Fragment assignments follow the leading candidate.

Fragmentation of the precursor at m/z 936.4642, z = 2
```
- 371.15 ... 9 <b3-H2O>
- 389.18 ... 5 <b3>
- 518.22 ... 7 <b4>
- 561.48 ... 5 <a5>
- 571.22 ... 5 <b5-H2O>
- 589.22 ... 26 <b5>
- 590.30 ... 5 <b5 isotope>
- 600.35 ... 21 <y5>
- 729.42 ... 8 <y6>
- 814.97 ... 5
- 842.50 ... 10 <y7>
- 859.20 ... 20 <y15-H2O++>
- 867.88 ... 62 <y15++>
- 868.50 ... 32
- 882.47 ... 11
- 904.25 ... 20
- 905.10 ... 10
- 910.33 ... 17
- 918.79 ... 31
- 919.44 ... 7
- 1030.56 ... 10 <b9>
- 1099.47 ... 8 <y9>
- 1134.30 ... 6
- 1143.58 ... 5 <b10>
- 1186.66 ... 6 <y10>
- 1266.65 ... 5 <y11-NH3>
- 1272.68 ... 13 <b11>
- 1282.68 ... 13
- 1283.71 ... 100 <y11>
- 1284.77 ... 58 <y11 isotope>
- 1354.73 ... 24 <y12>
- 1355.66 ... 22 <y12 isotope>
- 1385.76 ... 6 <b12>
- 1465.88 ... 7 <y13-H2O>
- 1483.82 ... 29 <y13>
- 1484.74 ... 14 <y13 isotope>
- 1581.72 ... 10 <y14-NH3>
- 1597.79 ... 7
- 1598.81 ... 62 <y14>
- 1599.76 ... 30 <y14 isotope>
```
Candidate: HK[Label:13C(6)15N(2)]DEAPSQELELQSSR[Label:13C(6)15N(4)] 99%
Modified residues: a heavy SILAC label on K2 and a heavy SILAC label on R16; Precursor error: -0.1 ppm; Explained intensity: 79%; Neutral mass: 1870.914 Da; Order not shown by the fragments: Q8-E9, Q13-R16

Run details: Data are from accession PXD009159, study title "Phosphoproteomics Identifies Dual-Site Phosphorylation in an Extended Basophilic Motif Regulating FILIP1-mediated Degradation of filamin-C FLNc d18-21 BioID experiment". Sample species: Mus musculus. Sample conditions: strain: C2; material: myotubes; treatment: electrical pulse stimulation 4 h; time: differentiation day 4; extract: streptavidin pull-down of biotinylated proteins; mixed conditions: BirA* control, BirA*-FLNc d18-21 with biotin, BirA*-FLNc d18-21 without biotin. The peptides result from digestion with trypsin. Instrument of acquisition: LTQ Orbitrap Elite. Fragment tolerance: 0.5 m/z.